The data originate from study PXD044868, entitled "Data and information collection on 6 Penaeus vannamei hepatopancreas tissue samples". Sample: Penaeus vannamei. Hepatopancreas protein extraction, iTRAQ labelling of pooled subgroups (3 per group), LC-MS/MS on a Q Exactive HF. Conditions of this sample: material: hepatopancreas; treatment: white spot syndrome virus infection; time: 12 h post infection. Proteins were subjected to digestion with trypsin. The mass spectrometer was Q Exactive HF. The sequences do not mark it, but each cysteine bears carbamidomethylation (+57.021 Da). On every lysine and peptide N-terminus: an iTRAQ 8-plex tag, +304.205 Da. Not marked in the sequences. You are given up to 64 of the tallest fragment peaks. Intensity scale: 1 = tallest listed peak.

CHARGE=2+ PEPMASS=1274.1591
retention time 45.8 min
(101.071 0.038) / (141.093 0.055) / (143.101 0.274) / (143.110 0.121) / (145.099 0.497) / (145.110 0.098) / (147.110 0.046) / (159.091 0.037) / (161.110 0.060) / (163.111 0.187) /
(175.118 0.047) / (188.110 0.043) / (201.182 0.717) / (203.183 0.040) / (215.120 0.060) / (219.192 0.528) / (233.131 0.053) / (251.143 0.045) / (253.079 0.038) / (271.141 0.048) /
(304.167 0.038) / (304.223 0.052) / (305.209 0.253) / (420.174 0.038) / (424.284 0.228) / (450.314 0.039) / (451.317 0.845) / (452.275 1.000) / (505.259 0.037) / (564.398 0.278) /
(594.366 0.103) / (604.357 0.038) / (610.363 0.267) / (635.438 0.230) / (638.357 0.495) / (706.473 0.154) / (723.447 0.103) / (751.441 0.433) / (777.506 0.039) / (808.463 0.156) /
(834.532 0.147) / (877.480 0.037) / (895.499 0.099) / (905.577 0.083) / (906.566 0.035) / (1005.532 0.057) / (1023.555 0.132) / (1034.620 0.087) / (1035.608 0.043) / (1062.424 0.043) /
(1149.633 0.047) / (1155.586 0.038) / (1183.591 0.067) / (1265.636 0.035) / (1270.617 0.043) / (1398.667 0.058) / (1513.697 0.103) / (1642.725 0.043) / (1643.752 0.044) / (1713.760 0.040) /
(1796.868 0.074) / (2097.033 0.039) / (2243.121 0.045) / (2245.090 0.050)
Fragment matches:
451.317  y1
564.398  y2
635.438  y3
706.473  y4
777.506  y5
834.532  y6
905.577  y7
1034.620  y8
1149.633  y9
1796.868  y15
452.275  b1
638.357  b2
751.441  b3
808.463  b4
895.499  b5
1023.555  b6
1183.591  b7
1270.617  b8
1398.667  b9
1513.697  b10
1642.725  b11
1713.760  b12
877.480  b5-H2O
1005.532  b6-H2O
424.284  a1
610.363  a2
723.447  a3
1155.586  a7
1265.636  prec-NH3^2
271.141  internal-AGAA
101.071  imm. Q
159.091  imm. W
305.209  cleaved tag
Assignment: FWLGSQCSQDEAGAAAIK
P(correct): 0.99
Other possibilities: -
Modified residues: only the fixed ones
Monoisotopic mass: 2546.3049 Da
Mass error: -0.5 ppm
Organism: Penaeus vannamei
Termini: one end was not made by the enzyme